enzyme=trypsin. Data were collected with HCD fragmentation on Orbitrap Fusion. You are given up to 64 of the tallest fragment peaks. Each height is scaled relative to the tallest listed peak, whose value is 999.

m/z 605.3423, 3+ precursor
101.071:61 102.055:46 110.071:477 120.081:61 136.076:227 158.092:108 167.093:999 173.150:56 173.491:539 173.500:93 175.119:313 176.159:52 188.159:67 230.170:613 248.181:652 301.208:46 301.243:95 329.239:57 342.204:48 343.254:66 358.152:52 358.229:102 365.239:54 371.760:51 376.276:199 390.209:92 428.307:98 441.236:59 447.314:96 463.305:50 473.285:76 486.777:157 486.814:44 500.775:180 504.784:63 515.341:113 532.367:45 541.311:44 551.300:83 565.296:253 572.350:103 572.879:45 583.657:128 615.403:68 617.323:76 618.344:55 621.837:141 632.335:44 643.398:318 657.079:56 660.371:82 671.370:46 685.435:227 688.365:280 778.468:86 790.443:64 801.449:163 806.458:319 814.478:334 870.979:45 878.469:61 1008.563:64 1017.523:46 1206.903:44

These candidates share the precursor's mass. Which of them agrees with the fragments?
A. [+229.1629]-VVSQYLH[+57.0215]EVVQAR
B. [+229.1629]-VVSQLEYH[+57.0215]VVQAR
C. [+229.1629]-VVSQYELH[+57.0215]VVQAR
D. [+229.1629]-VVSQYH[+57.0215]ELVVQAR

Result: D, [+229.1629]-VVSQYH[+57.0215]ELVVQAR. b and y ion matches: 12 for A, 9 for B, 12 for C and 16 for D.

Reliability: 90%
Peak annotations: 101.07 [Q immonium]; 102.06 [E immonium]; 110.07 [H immonium]; 136.08 [Y immonium]; 158.09 [y(1)-NH3]; 175.12 [y(1)]; 230.17 [cleaved tag]; 301.24 [a(1)]; 329.24 [b(1)]; 342.20 [internal ELV]; 428.31 [b(2)]; 473.29 [y(4)]; 500.78 [b(6) 2+]; 504.78 [y(8) 2+]; 515.34 [b(3)]; 565.30 [b(7) 2+]; 572.35 [y(5)]; 615.40 [a(4)]; 621.84 [b(8) 2+]; 643.40 [b(4)]; 671.37 [b(9) 2+]; 685.44 [y(6)]; 778.47 [a(5)]; 806.46 [b(5)]; 814.48 [y(7)]; 1008.56 [y(8)]